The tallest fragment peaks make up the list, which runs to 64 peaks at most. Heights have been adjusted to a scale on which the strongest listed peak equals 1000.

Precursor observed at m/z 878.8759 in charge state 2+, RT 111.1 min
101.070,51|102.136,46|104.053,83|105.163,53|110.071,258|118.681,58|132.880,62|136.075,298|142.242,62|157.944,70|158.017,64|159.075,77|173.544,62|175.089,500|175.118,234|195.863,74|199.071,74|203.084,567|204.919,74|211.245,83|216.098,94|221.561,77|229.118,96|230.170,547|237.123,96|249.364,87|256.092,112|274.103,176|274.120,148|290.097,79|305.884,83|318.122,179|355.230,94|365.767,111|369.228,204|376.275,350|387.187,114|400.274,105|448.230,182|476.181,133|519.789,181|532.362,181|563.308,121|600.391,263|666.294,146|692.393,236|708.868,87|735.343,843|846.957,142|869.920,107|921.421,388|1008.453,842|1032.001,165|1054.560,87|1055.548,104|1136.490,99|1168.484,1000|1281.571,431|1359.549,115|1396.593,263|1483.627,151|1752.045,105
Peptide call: AMASDLC[+57.0215]SWGTELC[+57.0215]R, high
Mods: carbamidomethylation on C7 and carbamidomethylation on C14
Elemental formula: C71H113N21O25S3
Precursor error: -0.3 ppm
Cleavages seen: 10 of 14
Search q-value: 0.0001
Measured neutral mass: 1755.737 Da
Order taken from the database: A1-M2, G10-E12, L13-C14
Assigned peaks: 104.053 is imm(M); 159.075 is int. AS; 175.089 is a_2; 175.118 is y_1; 203.084 is b_2; 229.118 is int. DL; 256.092 is int. ASD-H2O; 274.103 is int. ASD; 274.120 is b_3; 318.122 is y_2-NH3; 387.187 is int. ASDL; 448.230 is y_3; 476.181 is b_5; 735.343 is y_6; 921.421 is y_7; 1008.453 is y_8; 1168.484 is y_9; 1281.571 is y_10; 1396.593 is y_11; 1483.627 is y_12

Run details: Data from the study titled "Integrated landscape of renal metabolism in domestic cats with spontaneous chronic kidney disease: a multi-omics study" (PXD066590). Taxon: Felis catus. Experimental condition: material: kidney cortex. The digestion used trypsin. The mass spectrometer used for acquisition was Orbitrap Fusion Lumos.